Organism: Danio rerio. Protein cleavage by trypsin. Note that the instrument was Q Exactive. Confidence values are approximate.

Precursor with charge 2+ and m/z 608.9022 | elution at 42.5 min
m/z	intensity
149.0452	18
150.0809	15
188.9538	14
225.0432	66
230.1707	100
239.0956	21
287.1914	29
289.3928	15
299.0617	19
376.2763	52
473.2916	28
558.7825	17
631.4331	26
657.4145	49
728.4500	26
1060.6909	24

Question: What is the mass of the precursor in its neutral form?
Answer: It is 1215.790 Da, since (m/z − 1.00728) × 2 gives that value.

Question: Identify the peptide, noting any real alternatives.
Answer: (+229.16)-GVSLAALK(+229.16) (0.99)

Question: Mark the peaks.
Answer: intact tag 230.1707, y1 376.2763, b5 657.4145, b1 287.1914, b3 473.2916, b6 728.4500, y4 631.4331

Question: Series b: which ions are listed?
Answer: b1, b3, b5 and b6.

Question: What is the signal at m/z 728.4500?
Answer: m/z 728.4500 represents b6, namely the first 6 residues (GVSLAA), charge 1+.

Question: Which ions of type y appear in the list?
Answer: y1 and y4.